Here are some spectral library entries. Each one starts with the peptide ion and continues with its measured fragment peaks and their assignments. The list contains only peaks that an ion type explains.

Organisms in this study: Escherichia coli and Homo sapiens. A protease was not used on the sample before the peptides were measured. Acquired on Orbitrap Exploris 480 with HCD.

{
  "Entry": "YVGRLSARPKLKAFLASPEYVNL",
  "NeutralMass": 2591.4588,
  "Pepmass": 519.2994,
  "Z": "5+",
  "m_z": [1043.11,930.05,921.05,886.54,851.02,794.48,750.09,695.74,652.72,620.37,591.36,567.68,489.23,452.26,390.17,314.13,263.14,246.15,235.14,229.12,228.13,227.10,214.12,200.14,199.11,185.09,136.08,132.10,120.08],
  "rel_int": [71,109,100,102,55,36,92,442,77,340,119,55,20,28,72,32,29,125,80,107,27,164,39,36,58,33,999,164,109],
  "assignment": ["b19++","b17++","b17-H2O++","b16++","b15++","b14++","b20+++","b19+++","b18+++","b17+++","b16+++","b15+++","internal-PEYV","b8++","internal-PEY","internal-SPE","b2+","y2+","a2+","y2-NH3+","y2-H2O+","internal-PE","internal-VN","internal-KA","internal-PE-CO","internal-SP","imm Y","y1+","imm F"]
}
Probability: 99%